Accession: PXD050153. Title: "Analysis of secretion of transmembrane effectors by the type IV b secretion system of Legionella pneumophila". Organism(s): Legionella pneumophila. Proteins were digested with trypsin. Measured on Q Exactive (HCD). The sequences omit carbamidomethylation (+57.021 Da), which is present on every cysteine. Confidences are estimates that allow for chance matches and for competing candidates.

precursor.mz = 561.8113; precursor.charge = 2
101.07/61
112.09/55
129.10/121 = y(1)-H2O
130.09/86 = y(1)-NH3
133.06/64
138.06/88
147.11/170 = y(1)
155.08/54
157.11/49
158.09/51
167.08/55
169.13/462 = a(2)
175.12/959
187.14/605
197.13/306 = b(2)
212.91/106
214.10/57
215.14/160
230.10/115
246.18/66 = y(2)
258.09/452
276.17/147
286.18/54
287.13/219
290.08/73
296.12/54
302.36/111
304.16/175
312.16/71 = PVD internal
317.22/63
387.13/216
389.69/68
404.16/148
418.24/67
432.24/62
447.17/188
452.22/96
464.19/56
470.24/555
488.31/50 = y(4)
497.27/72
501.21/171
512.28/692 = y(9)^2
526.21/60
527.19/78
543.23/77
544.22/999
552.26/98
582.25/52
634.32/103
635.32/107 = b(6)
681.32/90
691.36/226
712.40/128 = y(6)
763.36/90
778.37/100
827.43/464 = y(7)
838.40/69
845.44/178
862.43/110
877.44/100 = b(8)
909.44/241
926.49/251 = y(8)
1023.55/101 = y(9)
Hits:
* VPVDSHVE[Methyl]VK [85%]
Precursor mass error: -0.0 ppm | Matched intensity: 28% | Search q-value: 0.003 | Protein match: ATP-dependent zinc metalloprotease FtsH (ftsH, A0AAN5T7W4) | Location: 342-351 | Protein's organism: Legionella pneumophila | Observed mass: 1121.608 Da